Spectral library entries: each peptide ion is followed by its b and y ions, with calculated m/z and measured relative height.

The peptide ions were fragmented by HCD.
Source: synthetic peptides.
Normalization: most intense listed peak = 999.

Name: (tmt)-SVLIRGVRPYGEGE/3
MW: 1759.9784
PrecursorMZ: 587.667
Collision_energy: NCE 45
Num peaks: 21
148.06 549 y1
205.08 529 y2
317.20 410 b1
391.15 20 y4
399.77 130 b5++
416.27 999 b2
428.28 70 b6++
477.82 130 b7++
529.35 929 b3
554.21 20 y5
560.28 30 y10++
616.82 20 y11++
642.44 220 b4
651.26 140 y6
673.36 20 y12++
685.93 30 b10++
722.90 40 y13++
807.36 50 y7
906.43 20 y8
954.63 30 b7
963.45 240 y9

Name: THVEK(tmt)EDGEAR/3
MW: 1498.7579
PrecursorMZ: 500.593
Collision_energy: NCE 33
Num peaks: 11
175.12 50 y1
239.11 430 b2
246.16 170 y2
338.18 90 b3
432.22 130 y4
517.28 110 y7++
547.25 40 y5
581.80 400 y8++
631.33 999 y9++
676.29 40 y6
699.86 10 y10++

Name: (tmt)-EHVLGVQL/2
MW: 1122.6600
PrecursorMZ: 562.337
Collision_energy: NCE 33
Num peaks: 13
132.10 30 y1
260.16 190 y2
354.72 160 b4++
359.21 50 b1
383.23 999 b5++
432.76 220 b6++
496.27 450 b2
496.79 210 b7++
529.33 20 y5
595.34 380 b3
708.42 240 b4
765.45 370 b5
864.51 310 b6

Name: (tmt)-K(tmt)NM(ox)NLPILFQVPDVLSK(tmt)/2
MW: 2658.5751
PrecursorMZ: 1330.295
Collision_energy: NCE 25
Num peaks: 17
376.28 200 y1
463.31 200 y2
576.39 200 y3
587.43 100 b1
675.46 500 y4
887.03 100 b11++
887.54 999 y6
962.55 100 b4
986.61 200 y7
1075.63 400 b5
1114.67 100 y8
1261.74 200 y9
1285.77 300 b7
1374.82 200 y10
1398.85 100 b8
1584.96 200 y12
1773.05 200 b11

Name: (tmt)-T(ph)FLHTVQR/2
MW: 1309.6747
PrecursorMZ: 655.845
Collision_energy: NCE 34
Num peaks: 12
175.12 999 y1
252.15 60 y4++
303.18 190 y2
402.25 200 y3
404.70 60 b4++
411.18 529 b1
455.23 100 b5++
503.29 490 y4
640.35 649 y5
671.34 190 b3
753.44 340 y6
900.51 729 y7

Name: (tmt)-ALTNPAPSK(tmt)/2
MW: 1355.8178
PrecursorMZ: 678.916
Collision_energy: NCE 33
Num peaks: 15
301.21 380 b1
376.28 170 y1
414.29 440 b2
463.31 20 y2
515.34 360 b3
560.36 899 y3
629.38 809 b4
631.40 170 y4
726.43 70 b5
728.45 999 y5
797.47 360 b6
842.49 260 y6
943.54 280 y7
981.56 30 b8
1056.63 110 y8

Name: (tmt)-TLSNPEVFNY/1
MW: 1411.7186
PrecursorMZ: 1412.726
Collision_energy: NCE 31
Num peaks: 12
296.12 20 y2
331.22 200 b1
443.19 20 y3
444.30 230 b2
531.33 350 b3
645.38 909 b4
742.43 90 b5
768.36 90 y6
871.47 999 b6
970.54 639 b7
1117.61 280 b8
1231.65 170 b9

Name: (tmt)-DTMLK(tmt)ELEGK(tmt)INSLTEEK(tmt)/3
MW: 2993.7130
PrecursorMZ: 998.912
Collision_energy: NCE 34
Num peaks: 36
345.20 999 b1
376.28 940 y1
446.24 294 b2
505.32 529 y2
524.32 59 b5++
577.29 470 b3
588.84 235 b6++
634.36 294 y3
645.38 176 b7++
690.37 294 b4
709.90 176 b8++
735.41 470 y4
760.46 118 y9++
788.97 529 y10++
848.49 235 y5
853.49 118 y11++
910.03 176 y12++
917.04 705 b10++
935.52 353 y6
973.58 294 b11++
974.55 235 y13++
1030.61 294 b12++
1047.63 176 b5
1049.57 411 y7
1074.12 235 b13++
1130.66 118 b14++
1153.18 176 y14++
1162.65 235 y8
1176.67 294 b6
1245.71 176 b16++
1275.24 118 y16++
1289.75 118 b7
1310.23 118 b17++
1325.77 118 y17++
1418.80 705 b8
1576.93 118 y10

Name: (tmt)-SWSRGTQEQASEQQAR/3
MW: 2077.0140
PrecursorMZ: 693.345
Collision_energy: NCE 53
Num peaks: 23
175.12 999 y1
246.16 230 y2
317.20 699 b1
373.71 60 b4++
374.21 160 y3
402.22 30 b5++
452.75 50 b6++
502.27 260 y4
503.28 390 b2
516.77 130 b7++
581.30 190 b8++
590.31 260 b3
645.33 190 b9++
680.84 40 b10++
718.35 110 y6
724.36 20 b11++
788.38 20 y14++
789.38 90 y7
917.44 50 y8
1046.49 30 y9
1161.58 30 b8
1174.54 10 y10
1332.61 20 y12

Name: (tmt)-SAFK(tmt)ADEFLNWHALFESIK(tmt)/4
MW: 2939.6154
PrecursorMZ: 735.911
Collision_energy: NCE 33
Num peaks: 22
376.28 269 y1
489.36 118 y2
539.82 193 b6++
576.39 440 y3
587.35 107 y8++
604.34 150 b7++
635.67 623 b12+++
659.35 999 b13+++
660.01 580 y14+++
677.87 193 b8++
697.05 483 b14+++
705.43 408 y4
734.42 236 b9++
737.41 86 y10++
746.07 150 b15+++
789.08 215 b16+++
791.44 849 b10++
818.09 75 b17+++
852.50 580 y5
884.48 430 b11++
965.59 354 y6
1036.62 279 y7

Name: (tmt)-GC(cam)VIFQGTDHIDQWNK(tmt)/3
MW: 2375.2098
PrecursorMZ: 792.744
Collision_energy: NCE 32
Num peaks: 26
287.19 40 b1
376.28 509 y1
447.22 120 b2
490.32 609 y2
546.29 330 b3
585.32 200 y7++
642.83 40 y8++
672.83 519 b10++
676.40 509 y3
693.35 30 y9++
721.86 70 y10++
729.37 120 b11++
785.89 20 y11++
786.89 310 b12++
804.46 430 y4
806.44 380 b5
850.92 140 b13++
859.43 40 y12++
919.48 999 y5
934.50 190 b6
991.52 90 b7
1032.57 340 y6
1092.57 80 b8
1169.63 50 y7
1207.60 450 b9
1442.72 30 y10

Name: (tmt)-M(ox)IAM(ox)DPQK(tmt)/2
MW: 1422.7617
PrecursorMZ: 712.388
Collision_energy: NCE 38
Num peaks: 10
376.28 170 y1
377.21 100 b1
490.29 30 b2
504.33 30 y2
561.33 30 b3
601.39 999 y3
716.41 50 y4
823.39 30 b5
863.45 10 y5
934.49 10 y6

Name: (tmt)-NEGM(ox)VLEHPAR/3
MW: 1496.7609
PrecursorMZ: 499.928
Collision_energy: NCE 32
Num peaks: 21
175.12 200 y1
240.64 340 y4++
246.16 40 y2
305.16 70 y5++
343.21 999 y3
344.21 180 b1
361.70 170 y6++
411.24 60 y7++
473.26 150 b2
480.27 869 y4
513.26 20 y9++
530.28 579 b3
578.29 80 b8++
609.31 939 y5
662.33 20 b10++
677.31 779 b4
722.39 509 y6
776.38 559 b5
821.46 150 y7
889.47 90 b6
1018.51 170 b7

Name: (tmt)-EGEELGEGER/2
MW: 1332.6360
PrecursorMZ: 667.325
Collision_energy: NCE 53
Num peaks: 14
175.12 999 y1
304.16 50 y2
359.21 280 b1
361.18 340 y3
416.23 170 b2
490.23 20 y4
545.28 420 b3
547.25 50 y5
660.33 70 y6
674.32 370 b4
787.40 40 b5
789.37 20 y7
844.42 60 b6
975.44 30 y9